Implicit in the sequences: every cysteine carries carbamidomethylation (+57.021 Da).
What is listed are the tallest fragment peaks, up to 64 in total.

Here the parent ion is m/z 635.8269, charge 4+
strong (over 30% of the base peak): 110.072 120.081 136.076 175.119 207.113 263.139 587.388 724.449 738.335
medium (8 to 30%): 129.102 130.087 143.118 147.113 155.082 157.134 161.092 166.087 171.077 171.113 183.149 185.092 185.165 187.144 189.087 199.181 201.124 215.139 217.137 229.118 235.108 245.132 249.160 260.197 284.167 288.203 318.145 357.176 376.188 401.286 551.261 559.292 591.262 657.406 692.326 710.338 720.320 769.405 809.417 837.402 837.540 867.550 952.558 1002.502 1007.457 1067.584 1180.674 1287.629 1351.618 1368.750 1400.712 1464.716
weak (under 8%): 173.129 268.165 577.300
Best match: GTHAHSFVTSFSTLDDLHSVIIR (prob. 0.99)
Modified residues: none
Monoisotopic mass: 2539.2819 Da
Share of listed intensity explained: 39%
Measured neutral mass: 2539.278 Da
Matched peaks: imm. H at 110.072, imm. F at 120.081, y1 at 175.119, y2 at 288.203, y3 at 401.286, y5 at 587.388, b6 at 591.262, a7 at 710.338, b7-H2O at 720.320, y6 at 724.449, b7 at 738.335, b8 at 837.402, y7 at 837.540, y8 at 952.558, y9 at 1067.584, y10 at 1180.674, y12 at 1368.750

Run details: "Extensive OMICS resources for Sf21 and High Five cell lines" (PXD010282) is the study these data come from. The study covers Spodoptera frugiperda and Trichoplusia ni. Conditions of this sample: strain: Sf21; material: cells; extract: tryptic peptides, high pH reversed-phase prefractionated; method: MaxQuant Andromeda peak list, HCD FTMS. The digesting enzyme was trypsin. Processing: isotope clusters collapsed and converted to charge 1; other peaks left as measured.